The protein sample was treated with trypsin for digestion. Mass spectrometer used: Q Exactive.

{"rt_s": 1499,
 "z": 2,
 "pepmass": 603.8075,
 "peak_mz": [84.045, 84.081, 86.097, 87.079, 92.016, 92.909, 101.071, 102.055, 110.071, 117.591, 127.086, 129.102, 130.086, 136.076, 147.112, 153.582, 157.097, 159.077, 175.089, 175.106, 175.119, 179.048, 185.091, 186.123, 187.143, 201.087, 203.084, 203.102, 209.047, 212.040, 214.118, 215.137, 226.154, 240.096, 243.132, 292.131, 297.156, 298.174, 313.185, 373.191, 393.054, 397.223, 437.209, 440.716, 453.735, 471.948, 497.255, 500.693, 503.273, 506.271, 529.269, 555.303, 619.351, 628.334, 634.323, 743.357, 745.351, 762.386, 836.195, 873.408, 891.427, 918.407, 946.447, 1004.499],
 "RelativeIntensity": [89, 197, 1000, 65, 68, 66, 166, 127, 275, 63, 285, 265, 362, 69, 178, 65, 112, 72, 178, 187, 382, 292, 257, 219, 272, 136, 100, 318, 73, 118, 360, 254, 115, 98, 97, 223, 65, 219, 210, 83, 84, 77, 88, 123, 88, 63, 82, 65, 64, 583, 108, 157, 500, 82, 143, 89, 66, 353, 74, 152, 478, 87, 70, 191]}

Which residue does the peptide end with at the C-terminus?
That is arginine (R).

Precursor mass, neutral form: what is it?
1205.600 Da = 2 × (m/z − 1.00728).

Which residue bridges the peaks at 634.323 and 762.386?
Measured gap 128.063 versus residue mass 128.059: a match to glutamine (Q).

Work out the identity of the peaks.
{"175.119": "y1+ +R", "506.271": "y4+ +PAY", "634.323": "y5+ +Q", "762.386": "y6+ +Q", "891.427": "y7+ +E", "203.102": "b2+ +TT", "745.351": "y6-NH3+", "873.408": "y7-H2O+", "437.209": "y7-H2O++", "185.091": "b2-H2O+", "298.174": "b3-H2O+", "175.106": "a2+", "297.156": "internal QPA", "84.045": "imm(E-H2O)", "86.097": "imm(L/I)", "101.071": "imm(Q)", "102.055": "imm(E)", "136.076": "imm(Y)"}

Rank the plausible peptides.
- TTIEQQPAYR, probability 0.99